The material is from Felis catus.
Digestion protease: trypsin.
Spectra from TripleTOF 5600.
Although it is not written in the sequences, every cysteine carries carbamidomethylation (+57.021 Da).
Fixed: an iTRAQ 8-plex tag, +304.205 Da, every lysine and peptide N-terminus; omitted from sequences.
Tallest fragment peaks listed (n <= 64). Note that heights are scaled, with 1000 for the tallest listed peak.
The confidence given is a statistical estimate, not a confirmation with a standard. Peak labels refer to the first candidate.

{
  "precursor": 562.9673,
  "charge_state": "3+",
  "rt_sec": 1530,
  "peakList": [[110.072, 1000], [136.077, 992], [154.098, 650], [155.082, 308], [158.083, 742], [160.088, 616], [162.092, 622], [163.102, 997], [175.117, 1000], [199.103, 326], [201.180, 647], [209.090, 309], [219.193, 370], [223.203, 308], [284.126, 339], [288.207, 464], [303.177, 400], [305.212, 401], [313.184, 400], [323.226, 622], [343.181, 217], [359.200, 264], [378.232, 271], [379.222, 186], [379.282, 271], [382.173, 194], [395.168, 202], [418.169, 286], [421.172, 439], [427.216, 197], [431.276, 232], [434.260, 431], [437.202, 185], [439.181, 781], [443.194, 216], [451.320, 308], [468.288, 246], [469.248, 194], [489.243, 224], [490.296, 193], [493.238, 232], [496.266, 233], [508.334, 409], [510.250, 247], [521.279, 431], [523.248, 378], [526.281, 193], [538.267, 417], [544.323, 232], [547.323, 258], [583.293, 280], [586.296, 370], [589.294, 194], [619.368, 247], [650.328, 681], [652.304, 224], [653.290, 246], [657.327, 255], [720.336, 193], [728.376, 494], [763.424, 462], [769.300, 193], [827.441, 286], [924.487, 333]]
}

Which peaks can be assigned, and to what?
175.117: y1 +R | 303.177: y3 +GA | 489.243: y5 +AD | 586.296: y6 +P | 657.327: y7 +A | 728.376: y8 +A | 827.441: y9 +V | 924.487: y10 +P | 521.279: b2 +TD | 650.328: b3 +E | 763.424: b4 +L | 284.126: int PAD | 305.212: tag ion

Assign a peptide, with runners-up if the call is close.
TDELPVAAPADGAR
Probability correct: 0.99

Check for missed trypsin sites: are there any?
Missed cleavages: none.

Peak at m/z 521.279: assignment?
m/z 521.279 = b2; the first 2 residues (TD), charge 1+.

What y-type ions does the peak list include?
y1, y3, y5, y6, y7, y8, y9 and y10.